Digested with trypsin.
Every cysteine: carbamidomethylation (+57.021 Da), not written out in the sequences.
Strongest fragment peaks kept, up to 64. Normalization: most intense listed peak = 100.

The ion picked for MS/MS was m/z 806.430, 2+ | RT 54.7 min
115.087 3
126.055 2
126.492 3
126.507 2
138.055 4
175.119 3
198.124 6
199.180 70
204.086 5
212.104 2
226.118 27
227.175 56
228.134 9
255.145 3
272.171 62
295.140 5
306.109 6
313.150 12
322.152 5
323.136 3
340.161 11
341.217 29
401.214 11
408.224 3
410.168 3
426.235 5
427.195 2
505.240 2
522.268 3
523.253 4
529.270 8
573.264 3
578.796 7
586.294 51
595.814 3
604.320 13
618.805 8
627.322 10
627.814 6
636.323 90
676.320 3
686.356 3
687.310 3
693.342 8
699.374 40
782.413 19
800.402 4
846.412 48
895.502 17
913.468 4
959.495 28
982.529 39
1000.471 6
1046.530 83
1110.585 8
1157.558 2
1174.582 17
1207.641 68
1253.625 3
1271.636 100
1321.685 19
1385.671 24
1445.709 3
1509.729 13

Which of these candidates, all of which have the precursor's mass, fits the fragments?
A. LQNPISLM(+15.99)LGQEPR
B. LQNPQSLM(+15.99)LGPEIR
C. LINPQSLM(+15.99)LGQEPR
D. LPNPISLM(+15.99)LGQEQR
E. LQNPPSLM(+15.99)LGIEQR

C, which is LINPQSLM(+15.99)LGQEPR. b and y ions matched to peaks: 10 for A, 1 for B, 17 for C, 2 for D and 1 for E.

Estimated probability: 99%
Matched peaks: 175.12 (y1) | 272.17 (y2) | 401.21 (y3) | 529.27 (y4) | 586.29 (y5) | 699.37 (y6) | 846.41 (y7) | 959.50 (y8) | 1046.53 (y9) | 1174.58 (y10) | 1271.64 (y11) | 636.32 (y11^2) | 1385.67 (y12) | 693.34 (y12^2) | 227.18 (b2) | 341.22 (b3) | 913.47 (b8) | 255.15 (y2-17) | 782.41 (y7-64) | 895.50 (y8-64) | 982.53 (y9-64) | 1110.59 (y10-64) | 1157.56 (y10-17) | 578.80 (y10-18^2) | 1207.64 (y11-64) | 1253.63 (y11-18) | 604.32 (y11-64^2) | 627.32 (y11-18^2) | 627.81 (y11-17^2) | 1321.69 (y12-64) | 199.18 (a2) | 198.12 (internal PQ-28) | 212.10 (internal NP) | 226.12 (internal PQ) | 228.13 (internal IN) | 295.14 (internal PQS-18) | 313.15 (internal PQS) | 340.16 (internal NPQ) | 426.24 (internal PQSL) | 427.20 (internal NPQS) | 573.26 (internal PQSLM(+15.99)) | 686.36 (internal PQSLM(+15.99)L)